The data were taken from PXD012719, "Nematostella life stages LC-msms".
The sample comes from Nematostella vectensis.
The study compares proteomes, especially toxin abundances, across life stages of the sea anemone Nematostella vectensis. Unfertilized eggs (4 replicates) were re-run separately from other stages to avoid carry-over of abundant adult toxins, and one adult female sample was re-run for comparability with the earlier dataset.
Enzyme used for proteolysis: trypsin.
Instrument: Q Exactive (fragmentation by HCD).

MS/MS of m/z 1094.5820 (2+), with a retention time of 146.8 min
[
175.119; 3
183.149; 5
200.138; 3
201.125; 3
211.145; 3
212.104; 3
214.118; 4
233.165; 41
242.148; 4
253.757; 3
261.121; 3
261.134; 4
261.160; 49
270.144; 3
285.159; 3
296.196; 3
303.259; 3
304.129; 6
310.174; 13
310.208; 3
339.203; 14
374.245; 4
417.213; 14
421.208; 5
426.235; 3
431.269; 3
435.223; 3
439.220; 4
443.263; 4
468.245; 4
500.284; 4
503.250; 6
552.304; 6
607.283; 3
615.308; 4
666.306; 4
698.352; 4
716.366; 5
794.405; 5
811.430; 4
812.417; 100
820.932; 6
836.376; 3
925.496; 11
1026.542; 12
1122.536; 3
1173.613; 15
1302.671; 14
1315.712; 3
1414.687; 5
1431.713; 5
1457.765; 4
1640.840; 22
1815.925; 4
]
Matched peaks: [(310.174, "y2 +YK"), (439.220, "y3 +E"), (552.304, "y4 +L"), (812.417, "y6 +PY"), (925.496, "y7 +I"), (1026.542, "y8 +T"), (1173.613, "y9 +F"), (1302.671, "y10 +E"), (1640.840, "y13 +PLQ"), (820.932, "y13++"), (261.160, "b2 +FL"), (374.245, "b3 +I"), (421.208, "y3-H2O"), (698.352, "y5-NH3"), (794.405, "y6-H2O"), (443.263, "b4-H2O"), (233.165, "a2"), (183.149, "int PL-CO"), (201.125, "int IS"), (211.145, "int PL"), (242.148, "int LQ"), (261.121, "int PY"), (339.203, "int PLQ"), (426.235, "int SPLQ"), (468.245, "int PLQE"), (503.250, "int PYLE"), (615.308, "int PLQEF")]
Suggested sequence: FLISSPLQEFTIPYLEYK (99%)
Modifications: none
Chemical formula: C107H158N20O29
Precursor mass error: -0.4 ppm
Protein match: Uncharacterized protein (NEMVEDRAFT_v1g195848, A7T5S5)
Protein positions: 295-312
Measured neutral mass: 2187.149 Da
Order not shown by the fragments: F1-L2, P6-Q8, P13-Y14, Y17-K18